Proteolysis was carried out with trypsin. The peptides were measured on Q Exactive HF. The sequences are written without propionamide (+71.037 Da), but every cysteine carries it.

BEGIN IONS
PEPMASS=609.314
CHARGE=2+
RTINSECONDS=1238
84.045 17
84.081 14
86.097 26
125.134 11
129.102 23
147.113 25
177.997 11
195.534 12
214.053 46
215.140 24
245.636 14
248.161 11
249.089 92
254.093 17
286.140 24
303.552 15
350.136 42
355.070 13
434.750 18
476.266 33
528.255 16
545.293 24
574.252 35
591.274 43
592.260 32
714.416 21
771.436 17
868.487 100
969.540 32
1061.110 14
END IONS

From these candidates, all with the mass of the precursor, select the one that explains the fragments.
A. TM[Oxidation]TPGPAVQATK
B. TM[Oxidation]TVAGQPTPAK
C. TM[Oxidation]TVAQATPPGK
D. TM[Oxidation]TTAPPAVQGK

A, namely TM[Oxidation]TPGPAVQATK.

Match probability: 99%
Annotation:
| m/z | ion |
|---|---|
| 84.05 | immonium Q-NH3 |
| 84.08 | immonium K-NH3 |
| 129.10 | y1-H2O |
| 147.11 | y1 |
| 248.16 | y2 |
| 249.09 | b2 |
| 286.14 | b3-CH4SO |
| 350.14 | b3 |
| 434.75 | y9^2 |
| 476.27 | y10-H2O^2 |
| 714.42 | y7 |
| 771.44 | y8 |
| 868.49 | y9 |
| 969.54 | y10 |